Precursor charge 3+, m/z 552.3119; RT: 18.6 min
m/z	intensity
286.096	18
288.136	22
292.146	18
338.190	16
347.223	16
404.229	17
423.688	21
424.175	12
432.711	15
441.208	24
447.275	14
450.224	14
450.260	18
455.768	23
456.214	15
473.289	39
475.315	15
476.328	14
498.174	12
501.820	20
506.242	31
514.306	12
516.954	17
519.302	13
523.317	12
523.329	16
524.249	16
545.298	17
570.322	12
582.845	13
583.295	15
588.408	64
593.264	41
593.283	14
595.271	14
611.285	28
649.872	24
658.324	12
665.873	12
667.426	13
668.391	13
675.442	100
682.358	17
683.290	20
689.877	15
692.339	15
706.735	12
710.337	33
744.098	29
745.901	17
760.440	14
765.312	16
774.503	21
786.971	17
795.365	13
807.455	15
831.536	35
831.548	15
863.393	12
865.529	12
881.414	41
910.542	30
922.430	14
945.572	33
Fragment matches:
347.223 y3 +SLK
475.315 y4 +K
588.408 y5 +I
675.442 y6 +S
774.503 y7 +V
831.536 y8 +G
945.572 y9 +N
473.289 y9++
524.249 b5
611.285 b6 +S
710.337 b7 +V
881.414 b9 +NG
441.208 b9++
514.306 y10-NH3++
665.873 y13-NH3++
506.242 b5-H2O
593.264 b6-H2O
692.339 b7-H2O
863.393 b9-H2O
745.901 b15-H2O++
Putative IDs:
1. HAVDTSVNGVSIKSLK: very strong
Monoisotopic mass: 1653.9050 Da
Share of listed intensity explained: 46%
Residues whose order the peaks leave open: H1-T5, S14-K16

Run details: Organism of origin: Mus musculus. The sample: material: liver; extract: endogenous peptide extract. Note that the peptides were measured with no protease digestion. Acquisition was done on timsTOF HT.